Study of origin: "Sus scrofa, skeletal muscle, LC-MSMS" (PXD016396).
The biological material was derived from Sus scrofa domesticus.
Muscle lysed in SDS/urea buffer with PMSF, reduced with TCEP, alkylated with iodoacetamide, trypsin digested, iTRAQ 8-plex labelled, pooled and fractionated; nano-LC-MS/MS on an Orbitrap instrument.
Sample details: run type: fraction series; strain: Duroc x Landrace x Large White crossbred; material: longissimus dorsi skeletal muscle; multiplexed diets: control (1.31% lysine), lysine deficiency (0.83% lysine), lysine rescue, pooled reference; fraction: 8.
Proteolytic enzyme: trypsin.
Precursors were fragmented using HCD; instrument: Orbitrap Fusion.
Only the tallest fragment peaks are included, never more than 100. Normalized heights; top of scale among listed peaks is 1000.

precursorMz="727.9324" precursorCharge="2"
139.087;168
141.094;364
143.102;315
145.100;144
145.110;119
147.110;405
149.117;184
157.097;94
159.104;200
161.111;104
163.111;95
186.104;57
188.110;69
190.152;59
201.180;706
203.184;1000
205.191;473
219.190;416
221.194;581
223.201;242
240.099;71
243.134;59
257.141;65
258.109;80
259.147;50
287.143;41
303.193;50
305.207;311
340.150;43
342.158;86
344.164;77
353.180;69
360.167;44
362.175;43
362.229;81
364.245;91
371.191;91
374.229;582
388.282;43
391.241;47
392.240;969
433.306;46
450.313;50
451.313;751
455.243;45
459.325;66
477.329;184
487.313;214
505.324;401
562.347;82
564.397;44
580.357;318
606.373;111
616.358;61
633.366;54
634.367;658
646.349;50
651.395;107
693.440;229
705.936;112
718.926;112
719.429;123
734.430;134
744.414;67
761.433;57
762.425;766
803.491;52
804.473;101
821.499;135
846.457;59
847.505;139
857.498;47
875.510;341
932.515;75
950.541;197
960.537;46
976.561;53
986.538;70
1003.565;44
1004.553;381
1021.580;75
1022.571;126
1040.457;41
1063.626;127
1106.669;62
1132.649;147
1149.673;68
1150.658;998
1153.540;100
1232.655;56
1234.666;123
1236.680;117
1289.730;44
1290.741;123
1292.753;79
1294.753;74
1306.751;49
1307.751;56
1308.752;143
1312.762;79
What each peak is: 451.31 is y1 | 580.36 is y2 | 693.44 is y3 | 821.50 is y4 | 950.54 is y5 | 1063.63 is y6 | 392.24 is b1 | 505.32 is b2 | 634.37 is b3 | 762.43 is b4 | 875.51 is b5 | 1004.55 is b6 | 433.31 is y1-H2O | 562.35 is y2-H2O | 803.49 is y4-H2O | 804.47 is y4-NH3 | 487.31 is b2-H2O | 616.36 is b3-H2O | 744.41 is b4-H2O | 857.50 is b5-H2O | 986.54 is b6-H2O | 364.25 is a1 | 477.33 is a2 | 606.37 is a3 | 734.43 is a4 | 976.56 is a6 | 718.93 is precursor-H2O^2 | 353.18 is int IEQ-H2O | 371.19 is int IEQ | 719.43 is precursor-H2O^2 isotope
First choice: (itraq8)-SIEQLEK(itraq8) 98%
Modifications: an iTRAQ 8-plex tag on the N-terminus and an iTRAQ 8-plex tag on K7
Chemical formula: C50[13C]14H111N15[15N]2O20
Monoisotopic mass: 1453.8602 Da
Precursor error: -6.8 ppm
Explained intensity: 39%
Cleavages seen: 6 of 6
Residues whose order the peaks leave open: none